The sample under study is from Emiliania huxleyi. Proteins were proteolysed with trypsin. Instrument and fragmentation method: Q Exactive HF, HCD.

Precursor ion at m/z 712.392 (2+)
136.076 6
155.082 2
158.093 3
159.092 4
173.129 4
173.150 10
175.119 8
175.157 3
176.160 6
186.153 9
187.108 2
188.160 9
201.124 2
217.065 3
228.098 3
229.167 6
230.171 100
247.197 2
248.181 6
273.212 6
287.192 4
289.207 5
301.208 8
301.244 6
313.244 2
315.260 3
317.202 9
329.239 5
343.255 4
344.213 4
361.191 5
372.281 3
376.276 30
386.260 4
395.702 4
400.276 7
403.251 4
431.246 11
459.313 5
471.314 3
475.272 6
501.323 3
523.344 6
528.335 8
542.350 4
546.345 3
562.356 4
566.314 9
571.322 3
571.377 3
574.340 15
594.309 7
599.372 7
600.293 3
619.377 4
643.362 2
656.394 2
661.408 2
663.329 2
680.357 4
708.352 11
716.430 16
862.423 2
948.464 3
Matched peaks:
* 376.276 = y1 +K[+229.1629]
* 562.356 = y2 +W
* 619.377 = y3 +G
* 716.430 = y4 +P
* 317.202 = b1 +[+229.1629]-S
* 431.246 = b2 +N
* 594.309 = b3 +Y
* 708.352 = b4 +N
* 862.423 = b6 +PG
* 289.207 = a1
* 403.251 = a2
* 566.314 = a3
* 680.357 = a4
* 136.076 = imm(Y)
* 159.092 = imm(W)
* 230.171 = tag ion
Leading candidate: [+229.1629]-SNYNPGWK[+229.1629] (99%)
Molecular formula: C60[13C]8H100N14[15N]2O17; Calculated monoisotopic mass: 1422.7661 Da; Cleavages seen: 7 of 7; Observed mass: 1422.769 Da; Residues the ladder does not order: none